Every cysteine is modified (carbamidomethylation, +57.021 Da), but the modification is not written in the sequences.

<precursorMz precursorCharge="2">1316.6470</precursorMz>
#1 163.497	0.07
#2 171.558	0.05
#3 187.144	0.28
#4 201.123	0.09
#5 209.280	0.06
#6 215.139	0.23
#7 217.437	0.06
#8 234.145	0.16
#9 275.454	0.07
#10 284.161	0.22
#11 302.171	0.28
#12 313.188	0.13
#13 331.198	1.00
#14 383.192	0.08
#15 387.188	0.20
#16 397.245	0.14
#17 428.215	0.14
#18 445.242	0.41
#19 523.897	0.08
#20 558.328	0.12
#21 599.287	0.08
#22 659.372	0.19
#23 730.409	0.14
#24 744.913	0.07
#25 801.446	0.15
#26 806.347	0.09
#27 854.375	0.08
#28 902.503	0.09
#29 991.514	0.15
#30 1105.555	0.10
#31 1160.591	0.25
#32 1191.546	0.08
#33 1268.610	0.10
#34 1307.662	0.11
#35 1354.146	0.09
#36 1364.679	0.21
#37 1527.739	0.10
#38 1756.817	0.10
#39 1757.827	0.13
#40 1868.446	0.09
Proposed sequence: TISIADFKDNYGFGSNTAATLNPSK, 99%
Elemental formula: C116H178N30O40 | Monoisotopic mass: 2631.2817 Da | Precursor mass error: -0.8 ppm | Explained intensity: 83% | Cleavages seen: 16 of 24 | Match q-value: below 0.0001 | Protein's organism: Flavobacterium johnsoniae | Observed mass: 2631.279 Da | Order taken from the database: T1-I2, I4-K8, G14-N16, S24-K25
What each peak is:
187.144 → a2+
201.123 → IS internal
215.139 → b2+
234.145 → y2+
284.161 → b3-H2O+
302.171 → b3+
313.188 → y3-H2O+
331.198 → y3+
387.188 → SIAD internal
397.245 → b4-H2O+
428.215 → y4-NH3+
445.242 → y4+
558.328 → y5+
659.372 → y6+
730.409 → y7+
801.446 → y8+
902.503 → y9+
991.514 → b9+
1105.555 → b10+
1160.591 → y12+
1268.610 → b11+
1307.662 → y13+
1364.679 → y14+
1527.739 → y15+
1756.817 → y17+
1757.827 → y17+ iso1

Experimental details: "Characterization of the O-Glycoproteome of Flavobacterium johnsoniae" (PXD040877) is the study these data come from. Sample origin: Flavobacterium johnsoniae UW101. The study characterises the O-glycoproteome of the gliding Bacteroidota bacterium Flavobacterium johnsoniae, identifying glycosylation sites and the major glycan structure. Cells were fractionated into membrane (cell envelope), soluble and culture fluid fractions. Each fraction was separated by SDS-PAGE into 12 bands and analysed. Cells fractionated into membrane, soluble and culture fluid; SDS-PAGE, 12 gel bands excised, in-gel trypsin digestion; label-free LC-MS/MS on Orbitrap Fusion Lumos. Recorded for this sample: strain: UW101; extract: SDS-PAGE gel bands, trypsin digest. Digested with trypsin. Measurements were performed with Orbitrap Fusion Lumos as the instrument.